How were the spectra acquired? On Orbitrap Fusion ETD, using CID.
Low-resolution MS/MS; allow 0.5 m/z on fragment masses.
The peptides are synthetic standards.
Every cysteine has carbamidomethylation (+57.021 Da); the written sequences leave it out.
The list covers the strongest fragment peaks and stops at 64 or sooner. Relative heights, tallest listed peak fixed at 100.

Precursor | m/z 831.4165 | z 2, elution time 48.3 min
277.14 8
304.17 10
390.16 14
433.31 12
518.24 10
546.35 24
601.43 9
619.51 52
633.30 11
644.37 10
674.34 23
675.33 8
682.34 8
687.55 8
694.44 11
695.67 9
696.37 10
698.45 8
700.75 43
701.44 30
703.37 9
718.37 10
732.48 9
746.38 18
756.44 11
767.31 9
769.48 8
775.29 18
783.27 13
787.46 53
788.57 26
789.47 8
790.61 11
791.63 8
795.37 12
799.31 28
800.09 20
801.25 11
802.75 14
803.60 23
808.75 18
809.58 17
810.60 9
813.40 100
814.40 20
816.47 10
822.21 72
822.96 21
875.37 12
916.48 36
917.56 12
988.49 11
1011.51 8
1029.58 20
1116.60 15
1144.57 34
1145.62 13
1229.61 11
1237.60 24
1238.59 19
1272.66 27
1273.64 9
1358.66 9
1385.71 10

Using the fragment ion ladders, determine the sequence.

With m/z 831.4165 and charge 2+, the precursor has a neutral mass of 1660.818 Da.

y ladder as read from the C-terminus, with water plus a proton (19.018) as the base:
y2 304.17: +285.15 = a mass that would fit E + R, or V + W
y3 433.31: +129.14 = E
y4 546.35: +113.04 = L/I
y5 674.34: +127.99 = K/Q
y6 787.46: +113.12 = L/I
y7 916.48: +129.02 = E
y8 1029.58: +113.10 = L/I
y9 1144.57: +114.99 = D
y10 1272.66: +128.09 = K/Q
y11 1385.71: +113.05 = L/I
From the last y ion to the whole peptide (MH+): 276.12 = a mass that would fit E + F, or E + M(+15.99), or L/I + Y

b ions read from the N-terminal end; the starting point is a proton (1.007):
b2 277.14: +276.13 = a mass that would fit E + F, or E + M(+15.99), or L/I + Y
b3 390.16: +113.02 = L/I
b4 518.24: +128.08 = K/Q
b5 633.30: +115.06 = D
b6 746.38: +113.08 = L/I
b7 875.37: +128.99 = E
b8 988.49: +113.12 = L/I
b9 1116.60: +128.11 = K/Q
b10 1229.61: +113.01 = L/I
b11 1358.66: +129.05 = E
How far from the last b ion to MH+ minus water? 285.16 = a mass that would fit E + R, or V + W

The steps fix {276.13}L(K/Q)DLEL(K/Q)LE{285.15}, where a mass stands for residues that they leave open. L = Leu or Ile.

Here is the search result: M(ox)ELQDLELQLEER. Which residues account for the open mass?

276.13: M(ox)E, 276.078 by calculation
285.15: ER, 285.144 by calculation
Its calculated mass is 1660.798 Da, and the precursor gives 1660.818.

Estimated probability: 90%
Fragment annotation: 277.14 b2, 304.17 y2, 390.16 b3, 433.31 y3, 518.24 b4, 546.35 y4, 633.30 b5, 674.34 y5, 675.33 y5 13C, 718.37 a6, 746.38 b6, 769.48 y6-H2O, 787.46 y6, 788.57 y6 13C, 822.21 precursor-H2O^2+, 875.37 b7, 916.48 y7, 917.56 y7 13C, 988.49 b8, 1029.58 y8, 1116.60 b9, 1144.57 y9, 1145.62 y9 13C, 1229.61 b10, 1272.66 y10, 1273.64 y10 13C, 1358.66 b11, 1385.71 y11